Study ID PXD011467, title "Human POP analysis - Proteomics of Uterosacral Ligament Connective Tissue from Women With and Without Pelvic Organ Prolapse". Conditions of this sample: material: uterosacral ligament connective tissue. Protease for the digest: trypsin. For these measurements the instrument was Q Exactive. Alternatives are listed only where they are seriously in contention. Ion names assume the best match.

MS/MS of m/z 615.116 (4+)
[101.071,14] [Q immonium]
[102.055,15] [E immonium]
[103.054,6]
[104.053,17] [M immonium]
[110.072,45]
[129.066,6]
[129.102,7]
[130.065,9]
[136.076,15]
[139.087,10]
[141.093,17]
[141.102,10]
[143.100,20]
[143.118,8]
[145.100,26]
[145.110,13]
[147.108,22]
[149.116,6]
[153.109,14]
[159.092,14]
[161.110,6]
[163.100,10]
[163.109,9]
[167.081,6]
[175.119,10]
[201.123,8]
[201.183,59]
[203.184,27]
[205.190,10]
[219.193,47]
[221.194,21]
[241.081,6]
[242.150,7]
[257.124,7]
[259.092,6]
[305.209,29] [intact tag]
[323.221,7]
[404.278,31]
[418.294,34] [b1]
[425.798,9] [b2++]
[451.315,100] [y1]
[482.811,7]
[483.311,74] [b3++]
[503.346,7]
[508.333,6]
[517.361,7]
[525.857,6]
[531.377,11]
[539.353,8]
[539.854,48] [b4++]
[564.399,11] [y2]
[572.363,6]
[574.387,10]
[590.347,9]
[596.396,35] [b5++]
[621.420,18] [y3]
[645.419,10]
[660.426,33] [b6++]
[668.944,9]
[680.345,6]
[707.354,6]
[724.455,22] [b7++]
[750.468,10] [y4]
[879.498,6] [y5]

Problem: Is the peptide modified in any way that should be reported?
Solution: Yes, specifically an iTRAQ 8-plex tag on the N-terminus, an iTRAQ 8-plex tag on K2 and an iTRAQ 8-plex tag on K13.

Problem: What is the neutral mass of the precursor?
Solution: 2456.435 Da; that is (m/z − 1.00728) times 4.

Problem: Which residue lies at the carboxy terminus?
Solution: That is lysine (K).

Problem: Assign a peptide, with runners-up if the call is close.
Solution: [+304.2054]-IK[+304.2054]DLLQQMEEGLK[+304.2054] (confident)

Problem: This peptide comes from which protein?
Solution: LanC-like protein 2 (LANCL2, Q9NS86), residues 81 to 93.

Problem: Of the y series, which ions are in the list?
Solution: y1, y2, y3, y4 and y5.

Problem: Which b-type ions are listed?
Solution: b1, b2, b3, b4, b5, b6 and b7.

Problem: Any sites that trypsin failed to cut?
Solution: missed=1; after K2.